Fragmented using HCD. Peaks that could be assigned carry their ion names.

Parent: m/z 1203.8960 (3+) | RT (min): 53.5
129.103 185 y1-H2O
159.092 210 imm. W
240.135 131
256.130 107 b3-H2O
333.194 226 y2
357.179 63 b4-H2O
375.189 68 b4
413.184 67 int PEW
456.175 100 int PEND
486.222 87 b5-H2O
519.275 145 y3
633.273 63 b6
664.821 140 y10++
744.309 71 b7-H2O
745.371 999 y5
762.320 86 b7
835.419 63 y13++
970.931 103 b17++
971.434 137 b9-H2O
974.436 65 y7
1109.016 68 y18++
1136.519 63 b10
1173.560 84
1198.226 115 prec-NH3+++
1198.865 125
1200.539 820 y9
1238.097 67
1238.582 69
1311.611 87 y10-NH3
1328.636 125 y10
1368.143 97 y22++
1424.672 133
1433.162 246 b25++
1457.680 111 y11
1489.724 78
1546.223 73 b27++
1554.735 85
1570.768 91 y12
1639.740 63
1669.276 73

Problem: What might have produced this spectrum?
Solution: SSVTEEELNFEKGETMEVIEKPENDPEWWK
Certainty: 99%

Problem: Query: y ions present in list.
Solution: y2, y3, y5, y7, y9, y10, y11, y12, y13, y18 and y22.

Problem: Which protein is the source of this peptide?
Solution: Cytoplasmic protein NCK2 (NCK2, O43639), residues 207 to 236.

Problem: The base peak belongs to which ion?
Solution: Peak m/z 745.371 -> y5: the last 5 residues (PEWWK), charge 1+.